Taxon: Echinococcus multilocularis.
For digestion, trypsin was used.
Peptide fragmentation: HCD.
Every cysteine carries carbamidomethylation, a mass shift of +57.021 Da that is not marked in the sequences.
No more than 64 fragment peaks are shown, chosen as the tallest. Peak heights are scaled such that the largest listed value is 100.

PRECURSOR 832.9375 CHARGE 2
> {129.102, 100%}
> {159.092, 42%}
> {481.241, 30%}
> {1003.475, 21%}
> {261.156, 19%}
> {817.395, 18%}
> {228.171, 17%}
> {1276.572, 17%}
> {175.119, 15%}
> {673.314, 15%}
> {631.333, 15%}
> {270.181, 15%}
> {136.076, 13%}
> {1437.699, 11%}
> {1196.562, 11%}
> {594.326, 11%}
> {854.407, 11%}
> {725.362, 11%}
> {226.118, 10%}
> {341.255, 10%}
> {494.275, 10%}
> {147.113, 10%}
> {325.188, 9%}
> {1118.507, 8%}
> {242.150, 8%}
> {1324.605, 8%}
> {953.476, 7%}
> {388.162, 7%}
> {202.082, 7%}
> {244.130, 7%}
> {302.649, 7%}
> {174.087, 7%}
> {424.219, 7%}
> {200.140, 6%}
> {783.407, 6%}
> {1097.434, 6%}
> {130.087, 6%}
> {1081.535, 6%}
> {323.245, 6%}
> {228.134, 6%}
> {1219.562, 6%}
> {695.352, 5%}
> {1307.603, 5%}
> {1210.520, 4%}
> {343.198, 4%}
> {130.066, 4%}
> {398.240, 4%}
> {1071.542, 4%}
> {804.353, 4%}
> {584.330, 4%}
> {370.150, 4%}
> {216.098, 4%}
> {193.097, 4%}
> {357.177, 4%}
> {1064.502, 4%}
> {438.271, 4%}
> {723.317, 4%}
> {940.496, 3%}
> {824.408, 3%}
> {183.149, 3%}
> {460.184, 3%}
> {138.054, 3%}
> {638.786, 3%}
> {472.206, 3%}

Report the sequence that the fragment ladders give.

For the precursor at m/z 832.9375 in charge state 2+, the neutral mass is 1663.860 Da.

The y ions, taken from the C-terminus, build up from water plus a proton (19.018):
y1 147.113: +128.095 = K
y2 261.156: +114.043 = N
y3 424.219: +163.063 = Y
y4 481.241: +57.022 = G
y5 594.326: +113.085 = L/I
y6 725.362: +131.036 = M
y7 854.407: +129.045 = E
y8 953.476: +99.069 = V
y9 1081.535: +128.059 = Q
y10 1196.562: +115.027 = D
y12 1437.699: +241.137 = possibly L/I + Q
Going from the last y ion to the whole peptide (MH+): 227.17 = possibly K + V

b series (read from the N-terminus; start 1.007, a proton):
b2 228.171: +227.164 = possibly K + V
b3 341.255: +113.084 = L/I
b? 1071.542: +730.287 = an open gap

From b 341.255, y 1196.562 and the neutral mass: 128.06 = Q

From these steps alone: {227.164}LQDQVEMLGYNK. Mass does not tell L from I, so L stands for either.

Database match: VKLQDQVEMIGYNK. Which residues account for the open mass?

VK weighs 227.163, for the gap of 227.164.
Total: 1663.860 Da calculated, 1663.860 Da from the precursor.

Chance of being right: 99%
Fragment matches:
y1	147.113
y2	261.156
y3	424.219
y4	481.241
y5	594.326
y6	725.362
y7	854.407
y8	953.476
y9	1081.535
y10	1196.562
y12	1437.699
y13 2+	783.407
b2	228.171
b3	341.255
b9	1071.542
y1-H2O	129.102
y1-NH3	130.087
y2-NH3	244.130
y9-NH3	1064.502
y11-NH3	1307.603
b3-H2O	323.245
internal LQD	357.177
internal DQVE	472.206
imm(Y)	136.076
Likely co-fragmented peptide: NSWGTDWGEHGYVR [z=2] - y1 175.119, b2 202.082, b3 388.162, y4 494.275, y5 631.333, y7 817.395, y8 1003.475, y9 1118.507, y11 1276.572